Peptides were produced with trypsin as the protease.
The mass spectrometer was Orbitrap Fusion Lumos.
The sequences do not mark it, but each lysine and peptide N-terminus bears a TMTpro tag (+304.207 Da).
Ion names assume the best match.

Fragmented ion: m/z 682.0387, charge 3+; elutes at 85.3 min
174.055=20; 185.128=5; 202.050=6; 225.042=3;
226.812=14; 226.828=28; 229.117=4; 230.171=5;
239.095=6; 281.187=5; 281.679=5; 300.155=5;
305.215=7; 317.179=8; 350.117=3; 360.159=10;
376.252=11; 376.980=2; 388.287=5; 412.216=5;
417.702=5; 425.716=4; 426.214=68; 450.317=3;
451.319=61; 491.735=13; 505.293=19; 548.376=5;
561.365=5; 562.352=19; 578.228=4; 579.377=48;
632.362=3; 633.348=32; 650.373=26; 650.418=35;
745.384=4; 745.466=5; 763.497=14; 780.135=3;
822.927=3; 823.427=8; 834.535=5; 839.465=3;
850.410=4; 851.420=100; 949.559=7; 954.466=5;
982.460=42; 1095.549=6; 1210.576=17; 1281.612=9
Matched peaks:
| m/z | ion |
|---|---|
| 451.319 | y1 |
| 579.377 | y2 |
| 650.418 | y3 |
| 763.497 | y4 |
| 834.535 | y5 |
| 949.559 | y6 |
| 376.252 | b1 |
| 505.293 | b2 |
| 633.348 | b3 |
| 851.420 | b4 |
| 982.460 | b5 |
| 1095.549 | b6 |
| 1210.576 | b7 |
| 1281.612 | b8 |
| 561.365 | y2-H2O |
| 562.352 | y2-NH3 |
| 281.679 | y2-NH3 2+ |
| 823.427 | a4 |
| 954.466 | a5 |
| 185.128 | internal AL |
| 229.117 | internal LD |
| 300.155 | internal LDA |
| 350.117 | internal W(diox)M |
| 360.159 | internal MLD |
| 578.228 | internal W(diox)MLD |
| 305.215 | cleaved tag |
Best match: AEQW(diox)MLDALAQK (confidence 0.65); AEQW(diox)MIDALAQK (confidence 0.25)